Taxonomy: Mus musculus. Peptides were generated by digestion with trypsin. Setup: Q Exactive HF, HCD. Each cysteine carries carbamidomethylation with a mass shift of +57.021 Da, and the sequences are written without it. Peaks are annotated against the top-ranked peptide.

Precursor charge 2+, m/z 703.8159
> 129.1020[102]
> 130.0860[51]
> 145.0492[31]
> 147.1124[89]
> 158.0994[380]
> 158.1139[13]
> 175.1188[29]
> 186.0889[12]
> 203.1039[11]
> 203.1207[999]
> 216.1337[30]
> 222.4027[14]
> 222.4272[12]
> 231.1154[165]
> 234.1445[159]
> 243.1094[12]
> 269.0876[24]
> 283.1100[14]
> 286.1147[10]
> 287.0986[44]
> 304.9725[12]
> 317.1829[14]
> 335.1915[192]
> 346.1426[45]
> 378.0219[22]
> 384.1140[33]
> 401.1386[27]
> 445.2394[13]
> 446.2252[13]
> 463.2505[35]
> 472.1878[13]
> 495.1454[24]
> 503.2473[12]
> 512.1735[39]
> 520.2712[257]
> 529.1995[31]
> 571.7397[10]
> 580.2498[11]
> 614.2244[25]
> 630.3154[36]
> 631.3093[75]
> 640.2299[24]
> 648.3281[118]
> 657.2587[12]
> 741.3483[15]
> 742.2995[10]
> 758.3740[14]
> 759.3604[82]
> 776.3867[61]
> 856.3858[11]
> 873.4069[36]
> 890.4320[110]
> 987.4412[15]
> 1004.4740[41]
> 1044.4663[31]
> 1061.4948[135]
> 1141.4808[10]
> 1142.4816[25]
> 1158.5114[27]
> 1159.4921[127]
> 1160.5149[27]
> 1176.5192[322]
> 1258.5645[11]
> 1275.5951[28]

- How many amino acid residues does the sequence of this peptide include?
  The peptide has 13 residues.

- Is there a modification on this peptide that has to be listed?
  Yes (deamidation on N3).

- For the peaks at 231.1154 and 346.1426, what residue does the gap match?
  Here the gap is 115.0272, a match for asparagine (N) with deamidation with its residue mass of 115.0269.

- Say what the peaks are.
  203.1207 [a(2)], 1176.5192 [y(11)], 520.2712 [y(5)], 335.1915 [y(3)], 231.1154 [b(2)], 234.1445 [y(2)], 1061.4948 [y(10)], 1159.4921 [y(11)-NH3], 648.3281 [y(6)], 890.4320 [y(8)], 129.1020 [y(1)-H2O], 147.1124 [y(1)], 759.3604 [y(7)-NH3], 631.3093 [y(6)-NH3], 776.3867 [y(7)], 130.0860 [y(1)-NH3], 346.1426 [b(3)], 287.0986 [N(deam)GN internal], 1004.4740 [y(9)], 630.3154 [y(6)-H2O], 873.4069 [y(8)-NH3], 463.2505 [y(4)], 1044.4663 [y(10)-NH3], 216.1337 [y(2)-H2O], 1275.5951 [y(12)], 1158.5114 [y(11)-H2O], 401.1386 [N(deam)GNN internal], 614.2244 [b(6)-NH3], 987.4412 [y(9)-NH3], 317.1829 [y(3)-H2O], 758.3740 [y(7)-H2O], 446.2252 [y(4)-NH3], 445.2394 [y(4)-H2O], 243.1094 [NQ internal], 186.0889 [QG internal], 503.2473 [y(5)-NH3], 580.2498 [y(11)-NH3++], 1258.5645 [y(12)-NH3], 286.1147 [GNN internal]

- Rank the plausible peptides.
  1. MVN(deam)GNNQQGQTSK (firm, 99%)

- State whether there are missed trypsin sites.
  Count: 0.